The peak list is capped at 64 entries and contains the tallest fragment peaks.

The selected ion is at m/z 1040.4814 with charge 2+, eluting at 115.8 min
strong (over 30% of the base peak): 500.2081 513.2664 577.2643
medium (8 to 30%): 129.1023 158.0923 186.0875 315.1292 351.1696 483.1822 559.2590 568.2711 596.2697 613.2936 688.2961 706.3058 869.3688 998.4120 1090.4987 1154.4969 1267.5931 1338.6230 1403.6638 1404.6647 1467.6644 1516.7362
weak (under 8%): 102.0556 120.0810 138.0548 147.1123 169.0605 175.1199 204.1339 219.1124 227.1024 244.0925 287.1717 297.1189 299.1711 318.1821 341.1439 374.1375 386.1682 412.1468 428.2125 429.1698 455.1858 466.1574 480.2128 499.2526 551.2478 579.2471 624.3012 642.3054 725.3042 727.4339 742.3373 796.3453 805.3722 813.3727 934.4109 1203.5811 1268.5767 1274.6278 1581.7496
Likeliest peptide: NAENAIEALK[Formyl]EYEPEM[Oxidation]GK (high)
Modifications: formylation on K10 and oxidation on M16
Calculated mass: 2078.9467 Da
Cleavages seen: 16 of 17
Precursor neutral mass: 2078.948 Da
Order taken from the database: N1-A2
Peak identities:
m/z 102.0556: imm E
m/z 129.1023: y1-H2O
m/z 147.1123: y1
m/z 158.0923: a2
m/z 169.0605: b2-NH3
m/z 186.0875: b2
m/z 204.1339: y2
m/z 227.1024: internal-EP
m/z 244.0925: internal-EN
m/z 287.1717: y3-CH4SO
m/z 297.1189: b3-H2O
m/z 299.1711: internal-NAI
m/z 315.1292: b3
m/z 351.1696: y3
m/z 374.1375: internal-PEM[Oxidation]
m/z 386.1682: internal-AENA
m/z 412.1468: b4-NH3
m/z 428.2125: internal-ENAI
m/z 429.1698: b4
m/z 480.2128: y4
m/z 483.1822: b5-NH3
m/z 500.2081: b5
m/z 513.2664: y5-CH4SO
m/z 559.2590: y5-H2O
m/z 577.2643: y5
m/z 596.2697: b6-NH3
m/z 613.2936: b6
m/z 642.3054: y6-CH4SO
m/z 688.2961: y6-H2O
m/z 706.3058: y6
m/z 725.3042: b7-NH3
m/z 742.3373: b7
m/z 796.3453: b8-NH3
m/z 805.3722: y7-CH4SO
m/z 813.3727: b8
m/z 869.3688: y7
m/z 934.4109: y8-CH4SO
m/z 998.4120: y8
m/z 1090.4987: y9-CH4SO
m/z 1154.4969: y9
m/z 1203.5811: y10-CH4SO
m/z 1267.5931: y10
m/z 1274.6278: y11-CH4SO
m/z 1338.6230: y11
m/z 1403.6638: y12-CH4SO
m/z 1404.6647: y12-CH4SO isotope
m/z 1467.6644: y12

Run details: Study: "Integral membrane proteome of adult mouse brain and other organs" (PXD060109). Origin (species): Mus musculus. Sample details: genotype: wild type; material: skeletal muscle; extract: integral membrane fraction (carbonate-extracted); time: adult. Protein cleavage by trypsin.